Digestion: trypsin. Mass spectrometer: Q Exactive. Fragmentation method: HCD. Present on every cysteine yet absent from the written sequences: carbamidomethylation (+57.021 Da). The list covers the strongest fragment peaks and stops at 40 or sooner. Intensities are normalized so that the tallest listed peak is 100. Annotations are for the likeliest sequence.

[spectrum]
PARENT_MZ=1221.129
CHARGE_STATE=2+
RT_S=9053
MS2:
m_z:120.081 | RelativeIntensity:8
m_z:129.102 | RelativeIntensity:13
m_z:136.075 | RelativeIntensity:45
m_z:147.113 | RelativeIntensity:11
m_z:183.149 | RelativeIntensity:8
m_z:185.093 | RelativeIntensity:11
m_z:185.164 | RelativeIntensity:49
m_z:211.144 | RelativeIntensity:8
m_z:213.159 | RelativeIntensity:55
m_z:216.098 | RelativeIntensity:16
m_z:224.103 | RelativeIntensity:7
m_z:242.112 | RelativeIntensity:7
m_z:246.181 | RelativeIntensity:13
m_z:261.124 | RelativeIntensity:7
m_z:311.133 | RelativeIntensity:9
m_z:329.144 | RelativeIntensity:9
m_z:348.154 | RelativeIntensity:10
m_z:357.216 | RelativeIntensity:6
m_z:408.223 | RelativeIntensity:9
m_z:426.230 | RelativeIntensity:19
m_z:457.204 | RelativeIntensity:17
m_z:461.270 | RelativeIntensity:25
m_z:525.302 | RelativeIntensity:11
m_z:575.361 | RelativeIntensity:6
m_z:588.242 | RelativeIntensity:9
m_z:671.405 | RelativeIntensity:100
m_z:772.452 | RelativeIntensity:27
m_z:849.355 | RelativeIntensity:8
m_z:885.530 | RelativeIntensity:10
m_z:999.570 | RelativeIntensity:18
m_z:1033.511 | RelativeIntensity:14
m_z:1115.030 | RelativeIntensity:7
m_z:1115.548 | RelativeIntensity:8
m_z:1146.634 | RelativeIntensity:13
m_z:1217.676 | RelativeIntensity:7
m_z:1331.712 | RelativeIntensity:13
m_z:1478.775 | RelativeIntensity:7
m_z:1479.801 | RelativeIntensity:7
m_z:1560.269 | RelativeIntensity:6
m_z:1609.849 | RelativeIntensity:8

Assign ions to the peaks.
147.113 -> y_1 +K, 246.181 -> y_2 +V, 461.270 -> y_4 +SQ, 671.405 -> y_6 +PL, 772.452 -> y_7 +T, 885.530 -> y_8 +L, 999.570 -> y_9 +N, 1146.634 -> y_10 +F, 1217.676 -> y_11 +A, 1331.712 -> y_12 +N, 1478.775 -> y_13 +F, 1609.849 -> y_14 +M, 1033.511 -> y_19^2, 1115.030 -> y_20^2 +Y, 213.159 -> b_2 +VI, 129.102 -> y_1-H2O, 357.216 -> y_3-NH3, 185.164 -> a_2, 183.149 -> PL-CO internal, 185.093 -> PS internal, 211.144 -> PL internal, 216.098 -> SQ internal, 224.103 -> PSG-H2O internal, 242.112 -> PSG internal, 261.124 -> YP internal, 329.144 -> PSGS internal, 348.154 -> YPS internal, 426.230 -> NLTP internal, 457.204 -> PSGSQ internal, 525.302 -> PLSQV internal, 588.242 -> PSGSQM internal, 120.081 -> immonium F, 136.075 -> immonium Y

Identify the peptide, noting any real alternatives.
VIYPSGSQMFNAFNLTPLSQVK
Posterior probability: 99%
Alternative assignments: none found